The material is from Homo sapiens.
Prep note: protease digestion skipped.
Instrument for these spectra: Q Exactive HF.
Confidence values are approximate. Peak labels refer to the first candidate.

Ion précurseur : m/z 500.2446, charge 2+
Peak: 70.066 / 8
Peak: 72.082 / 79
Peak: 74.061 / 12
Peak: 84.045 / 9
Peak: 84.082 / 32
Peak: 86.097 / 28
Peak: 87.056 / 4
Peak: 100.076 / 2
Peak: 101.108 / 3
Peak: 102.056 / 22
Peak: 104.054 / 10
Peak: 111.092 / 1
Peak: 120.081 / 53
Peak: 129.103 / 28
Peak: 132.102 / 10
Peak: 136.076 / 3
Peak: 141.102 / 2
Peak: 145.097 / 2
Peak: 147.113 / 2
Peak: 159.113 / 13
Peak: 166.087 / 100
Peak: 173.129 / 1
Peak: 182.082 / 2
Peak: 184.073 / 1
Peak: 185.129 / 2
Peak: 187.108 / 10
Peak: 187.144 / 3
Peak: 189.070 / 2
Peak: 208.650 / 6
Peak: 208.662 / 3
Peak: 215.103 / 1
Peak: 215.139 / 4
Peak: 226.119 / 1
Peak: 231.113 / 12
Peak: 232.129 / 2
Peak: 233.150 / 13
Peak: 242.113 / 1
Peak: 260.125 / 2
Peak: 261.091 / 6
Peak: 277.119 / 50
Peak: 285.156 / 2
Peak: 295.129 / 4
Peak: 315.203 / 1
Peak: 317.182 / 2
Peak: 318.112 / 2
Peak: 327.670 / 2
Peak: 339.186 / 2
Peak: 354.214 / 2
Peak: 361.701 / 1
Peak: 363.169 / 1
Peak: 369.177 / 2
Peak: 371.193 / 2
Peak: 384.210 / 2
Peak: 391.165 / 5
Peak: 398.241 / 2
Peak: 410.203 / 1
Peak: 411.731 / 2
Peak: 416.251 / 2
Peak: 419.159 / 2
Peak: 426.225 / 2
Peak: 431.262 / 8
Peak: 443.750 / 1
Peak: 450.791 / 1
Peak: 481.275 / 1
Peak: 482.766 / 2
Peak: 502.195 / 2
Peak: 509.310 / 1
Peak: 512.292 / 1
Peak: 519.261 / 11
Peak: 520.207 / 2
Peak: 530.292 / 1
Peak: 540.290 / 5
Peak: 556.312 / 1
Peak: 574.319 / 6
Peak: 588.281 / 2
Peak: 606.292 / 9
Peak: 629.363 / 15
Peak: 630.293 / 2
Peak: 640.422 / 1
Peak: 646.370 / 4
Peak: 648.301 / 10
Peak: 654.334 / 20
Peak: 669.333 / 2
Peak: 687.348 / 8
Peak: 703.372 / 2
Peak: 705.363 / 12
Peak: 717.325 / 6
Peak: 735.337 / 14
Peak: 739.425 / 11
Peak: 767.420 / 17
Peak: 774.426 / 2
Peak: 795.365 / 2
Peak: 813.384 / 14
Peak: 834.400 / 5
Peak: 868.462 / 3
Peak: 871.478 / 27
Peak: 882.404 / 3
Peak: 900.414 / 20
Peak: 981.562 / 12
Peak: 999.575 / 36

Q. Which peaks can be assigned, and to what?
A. 166.087 y1 +F; 295.129 y2 +E; 813.384 y7; 900.414 y8 +S; 187.108 b2 +VS; 315.203 b3 +K; 416.251 b4 +T; 574.319 b6 +TG; 705.363 b7 +M; 834.400 b8 +E; 277.119 y2-18; 795.365 y7-18; 882.404 y8-18; 398.241 b4-18; 556.312 b6-18; 687.348 b7-18; 159.113 a2; 189.070 int. GM; 242.113 int. TTG-18; 260.125 int. TTG; 261.091 int. ME; 317.182 int. SKT; 318.112 int. GME; 391.165 int. TTGM; 419.159 int. TGME; 72.082 V immonium; 74.061 T immonium; 84.045 E-18 immonium; 84.082 K-17 immonium; 101.108 K immonium; 102.056 E immonium; 104.054 M immonium; 120.081 F immonium

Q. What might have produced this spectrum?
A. VSKTTGMEF
Assignment confidence: 0.99
Probably mixed in: RPTNANLTL (2+, m/z 500.28): 132.102 y1; 233.150 y2; 540.290 b5; 654.334 b6; 767.420 b7; 868.462 b8